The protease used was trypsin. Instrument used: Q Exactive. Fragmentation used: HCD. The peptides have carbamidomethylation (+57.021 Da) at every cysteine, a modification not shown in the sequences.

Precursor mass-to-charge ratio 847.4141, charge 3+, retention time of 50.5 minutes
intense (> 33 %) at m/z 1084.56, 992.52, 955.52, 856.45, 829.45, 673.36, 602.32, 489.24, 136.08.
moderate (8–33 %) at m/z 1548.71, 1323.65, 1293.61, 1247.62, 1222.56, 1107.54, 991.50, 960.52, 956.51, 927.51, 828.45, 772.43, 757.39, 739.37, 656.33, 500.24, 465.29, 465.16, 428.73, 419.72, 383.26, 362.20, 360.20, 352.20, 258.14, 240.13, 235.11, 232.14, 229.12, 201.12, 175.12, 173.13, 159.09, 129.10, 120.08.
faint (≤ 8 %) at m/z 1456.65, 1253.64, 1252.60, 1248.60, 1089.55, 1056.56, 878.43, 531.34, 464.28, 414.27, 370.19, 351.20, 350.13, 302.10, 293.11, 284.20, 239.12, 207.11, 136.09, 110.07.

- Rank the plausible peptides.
  1. LRDN[+0.9840]GVTVVEYAEDYGVAVEQGR | very likely

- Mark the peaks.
  136.08 is Imm-Y, 1084.56 is b10, 856.45 is b8, 489.24 is y4, 955.52 is b9, 1222.56 is y11, 360.20 is y3, 240.13 is int. GVT-H2O, 739.37 is b7-H2O, 1293.61 is y12, 757.39 is b7, 232.14 is y2, 229.12 is int. VE, 201.12 is int. VT, 175.12 is y1, 258.14 is int. GVT, 465.16 is int. EDYG, 656.33 is b6, 419.72 is b8-H2O 2+, 235.11 is int. YA, 828.45 is a8, 428.73 is b8 2+, 173.13 is int. VT-CO, 1247.62 is b11, 500.24 is b4, 1456.65 is y13, 293.11 is int. EY, 207.11 is int. YA-CO, 370.19 is b7-H2O 2+, 1056.56 is a10

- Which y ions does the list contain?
  y1, y2, y3, y4, y11, y12 and y13.

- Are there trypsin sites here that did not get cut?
  The peptide has 1, after R2.

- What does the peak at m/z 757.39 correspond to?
  The peak at m/z 757.39 is the ion b7, which here means the first 7 residues (LRDNGVT), charge 1+.